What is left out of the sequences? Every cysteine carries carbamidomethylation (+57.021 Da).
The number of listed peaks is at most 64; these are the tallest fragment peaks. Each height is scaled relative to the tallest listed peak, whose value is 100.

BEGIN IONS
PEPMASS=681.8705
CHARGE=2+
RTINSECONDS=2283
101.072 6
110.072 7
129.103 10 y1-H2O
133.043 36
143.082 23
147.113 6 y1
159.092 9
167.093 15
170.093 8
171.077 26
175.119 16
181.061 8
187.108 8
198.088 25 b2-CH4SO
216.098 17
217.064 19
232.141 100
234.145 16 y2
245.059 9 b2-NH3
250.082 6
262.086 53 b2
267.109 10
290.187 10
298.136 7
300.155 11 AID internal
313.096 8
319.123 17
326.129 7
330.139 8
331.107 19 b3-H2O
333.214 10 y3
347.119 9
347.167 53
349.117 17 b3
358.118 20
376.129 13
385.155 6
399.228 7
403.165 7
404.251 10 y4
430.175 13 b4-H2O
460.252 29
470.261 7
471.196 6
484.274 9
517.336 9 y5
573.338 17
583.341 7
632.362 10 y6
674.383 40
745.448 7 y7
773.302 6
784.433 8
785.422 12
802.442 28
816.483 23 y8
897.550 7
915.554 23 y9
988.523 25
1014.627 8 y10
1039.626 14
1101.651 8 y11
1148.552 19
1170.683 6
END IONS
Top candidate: M[Oxidation]NSVVAIDLAVSK, probability 0.99
Calculated mass: 1361.7225 Da
Precursor error: +2.9 ppm
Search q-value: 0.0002
Measured neutral mass: 1361.726 Da

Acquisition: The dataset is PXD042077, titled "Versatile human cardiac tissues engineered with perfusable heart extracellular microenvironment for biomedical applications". Sample species: Sus scrofa domesticus. enzyme=trypsin. The instrument was Q Exactive HF, and the fragmentation method was HCD.